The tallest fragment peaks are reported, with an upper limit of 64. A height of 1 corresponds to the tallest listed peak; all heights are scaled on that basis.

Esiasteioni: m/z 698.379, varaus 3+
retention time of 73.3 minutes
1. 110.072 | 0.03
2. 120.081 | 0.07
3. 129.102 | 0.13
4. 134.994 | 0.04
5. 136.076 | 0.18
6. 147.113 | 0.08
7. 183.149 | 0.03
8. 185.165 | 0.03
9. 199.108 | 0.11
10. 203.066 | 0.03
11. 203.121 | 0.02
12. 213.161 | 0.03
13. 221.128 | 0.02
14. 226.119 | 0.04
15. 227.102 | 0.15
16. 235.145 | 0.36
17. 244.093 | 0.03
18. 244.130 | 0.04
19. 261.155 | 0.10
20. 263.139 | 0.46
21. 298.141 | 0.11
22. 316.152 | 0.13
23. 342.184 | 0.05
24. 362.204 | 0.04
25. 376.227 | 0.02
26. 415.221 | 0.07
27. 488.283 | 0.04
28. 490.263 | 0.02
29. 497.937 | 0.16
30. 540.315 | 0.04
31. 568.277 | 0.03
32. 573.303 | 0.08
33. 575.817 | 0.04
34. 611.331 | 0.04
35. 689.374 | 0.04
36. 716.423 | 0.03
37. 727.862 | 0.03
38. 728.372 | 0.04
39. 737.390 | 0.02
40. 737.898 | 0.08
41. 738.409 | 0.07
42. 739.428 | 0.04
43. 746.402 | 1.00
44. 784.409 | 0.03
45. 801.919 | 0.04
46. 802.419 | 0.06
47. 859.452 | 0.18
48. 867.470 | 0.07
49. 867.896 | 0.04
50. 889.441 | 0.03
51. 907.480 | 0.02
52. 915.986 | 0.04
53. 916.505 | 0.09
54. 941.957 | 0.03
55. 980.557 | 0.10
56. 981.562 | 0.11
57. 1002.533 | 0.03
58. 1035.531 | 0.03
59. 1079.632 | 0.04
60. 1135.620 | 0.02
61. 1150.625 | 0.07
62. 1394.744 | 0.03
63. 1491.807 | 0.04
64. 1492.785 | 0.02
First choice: VYLPEPPFPHAELIQTNK
Assignment confidence: 0.90
Modifications: none; Chemical formula: C99H149N23O27; Explained intensity: 70%; Bond coverage: 11 of 17; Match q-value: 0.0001; Protein: Integrator complex subunit 9 (Ints9, Q8K114); Protein positions: 355-372; Protein's organism: Mus musculus; Neutral mass: 2092.115 Da
Ions assigned: 110.072 imm. H | 120.081 imm. F | 129.102 y1-H2O+ | 136.076 imm. Y | 147.113 y1+ | 199.108 internal PE-CO | 227.102 internal PE | 235.145 a2+ | 244.130 y2-NH3+ | 261.155 y2+ | 263.139 b2+ | 342.184 internal PPF | 362.204 y3+ | 376.227 b3+ | 490.263 y4+ | 568.277 internal PEPPF | 573.303 y15+++ | 575.817 y10++ | 689.374 y12-NH3++ | 716.423 y6+ | 737.390 y13-H2O++ | 737.898 y13-NH3++ | 746.402 y13++ | 801.919 y14-H2O++ | 802.419 b14++ | 859.452 y15++ | 907.480 y16-NH3++ | 915.986 y16++ | 916.505 y8+ | 1150.625 y10+ | 1394.744 y12+ | 1491.807 y13+

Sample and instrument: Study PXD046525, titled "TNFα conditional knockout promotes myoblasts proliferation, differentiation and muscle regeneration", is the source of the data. Organism(s): Mus musculus. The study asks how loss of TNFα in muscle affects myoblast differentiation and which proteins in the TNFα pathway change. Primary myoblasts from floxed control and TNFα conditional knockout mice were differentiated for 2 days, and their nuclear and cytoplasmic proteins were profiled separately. Sample conditions: material: primary myoblasts; genotype: floxed control (Tnf flox); time: 2 days differentiation; extract: nuclear protein fraction. Digestion: trypsin. The instrument in this experiment was Orbitrap Exploris 480; ions were fragmented by HCD.